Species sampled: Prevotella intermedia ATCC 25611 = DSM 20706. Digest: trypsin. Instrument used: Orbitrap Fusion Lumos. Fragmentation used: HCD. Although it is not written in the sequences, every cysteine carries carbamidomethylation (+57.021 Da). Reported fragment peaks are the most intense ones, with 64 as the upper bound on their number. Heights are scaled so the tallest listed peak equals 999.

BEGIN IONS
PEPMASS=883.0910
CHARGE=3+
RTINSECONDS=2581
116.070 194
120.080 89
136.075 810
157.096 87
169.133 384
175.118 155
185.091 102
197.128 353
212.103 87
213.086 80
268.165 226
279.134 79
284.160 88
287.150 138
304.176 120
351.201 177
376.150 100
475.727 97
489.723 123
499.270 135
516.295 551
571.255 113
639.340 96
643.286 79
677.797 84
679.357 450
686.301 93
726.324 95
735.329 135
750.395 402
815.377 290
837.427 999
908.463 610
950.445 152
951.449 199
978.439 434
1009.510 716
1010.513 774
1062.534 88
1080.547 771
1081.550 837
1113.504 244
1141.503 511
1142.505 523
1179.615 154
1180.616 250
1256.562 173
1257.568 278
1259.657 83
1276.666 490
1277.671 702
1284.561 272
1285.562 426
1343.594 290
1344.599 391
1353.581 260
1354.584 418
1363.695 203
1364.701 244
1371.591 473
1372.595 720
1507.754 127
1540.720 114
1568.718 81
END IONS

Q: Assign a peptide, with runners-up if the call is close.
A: FRPNEGNYYESPIATASAYPLMR
Est. probability: 99%

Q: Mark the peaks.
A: F immonium at 120.08, Y immonium at 136.08, y(1) at 175.12, b(2)-NH3 at 287.15, b(2) at 304.18, b(8)(2+) at 489.72, y(4)-NH3 at 499.27, y(4) at 516.30, b(9)(2+) at 571.26, y(5) at 679.36, y(6) at 750.40, b(7) at 815.38, y(7) at 837.43, y(8) at 908.46, a(8) at 950.45, b(8) at 978.44, y(9) at 1009.51, y(9) M+1 at 1010.51, y(10)-H2O at 1062.53, y(10) at 1080.55, y(10) M+1 at 1081.55, a(9) at 1113.50, b(9) at 1141.50, b(9) M+1 at 1142.51

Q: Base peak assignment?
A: Ion: y(7). m/z: 837.427. Corresponds to the last 7 residues (SAYPLMR), charge 1+.